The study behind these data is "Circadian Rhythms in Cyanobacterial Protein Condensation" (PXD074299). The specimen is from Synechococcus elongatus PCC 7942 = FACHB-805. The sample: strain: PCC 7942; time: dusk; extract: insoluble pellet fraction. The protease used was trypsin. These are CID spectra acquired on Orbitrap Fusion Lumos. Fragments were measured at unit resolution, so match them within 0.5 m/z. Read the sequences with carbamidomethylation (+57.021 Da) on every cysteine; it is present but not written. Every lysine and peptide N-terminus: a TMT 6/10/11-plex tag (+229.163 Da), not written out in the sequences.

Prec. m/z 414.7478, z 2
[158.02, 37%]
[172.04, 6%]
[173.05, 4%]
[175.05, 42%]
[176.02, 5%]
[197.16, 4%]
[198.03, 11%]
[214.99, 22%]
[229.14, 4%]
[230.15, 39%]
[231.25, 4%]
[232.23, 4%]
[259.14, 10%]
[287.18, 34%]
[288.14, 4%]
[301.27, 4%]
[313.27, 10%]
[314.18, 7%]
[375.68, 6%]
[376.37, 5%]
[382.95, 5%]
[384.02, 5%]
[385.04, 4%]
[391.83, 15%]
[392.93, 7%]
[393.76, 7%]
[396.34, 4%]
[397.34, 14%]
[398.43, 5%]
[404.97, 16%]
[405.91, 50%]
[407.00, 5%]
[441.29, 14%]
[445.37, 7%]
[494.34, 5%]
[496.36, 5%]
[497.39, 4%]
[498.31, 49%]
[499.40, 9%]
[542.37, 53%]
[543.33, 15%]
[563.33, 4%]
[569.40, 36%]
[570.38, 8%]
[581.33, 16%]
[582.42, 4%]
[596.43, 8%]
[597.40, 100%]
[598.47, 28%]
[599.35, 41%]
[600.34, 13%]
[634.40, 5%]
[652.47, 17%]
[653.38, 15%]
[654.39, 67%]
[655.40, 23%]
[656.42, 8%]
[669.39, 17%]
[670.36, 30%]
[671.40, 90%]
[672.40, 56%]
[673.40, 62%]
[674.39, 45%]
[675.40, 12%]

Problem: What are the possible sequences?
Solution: GPGGVGR
Match probability: 0.95

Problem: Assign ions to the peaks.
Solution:
* 175.05 = y1+
* 445.37 = y5+
* 542.37 = y6+
* 287.18 = b1+
* 441.29 = b3+
* 498.31 = b4+
* 597.40 = b5+
* 654.39 = b6+
* 313.27 = y3-H2O+
* 259.14 = a1+
* 405.91 = precursor-H2O++
* 499.40 = b4+ 13C
* 543.33 = y6+ 13C
* 598.47 = b5+ 13C
* 655.40 = b6+ 13C

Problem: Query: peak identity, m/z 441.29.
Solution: That peak, m/z 441.29, is b3+: the first 3 residues (GPG), charge 1+.

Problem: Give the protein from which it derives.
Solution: Pyruvate/2-oxoglutarate dehydrogenase complex dehydrogenase (E1) component (Synpcc7942_0143, Q31RZ4), residues 116 to 122 (shared; other genes: 1).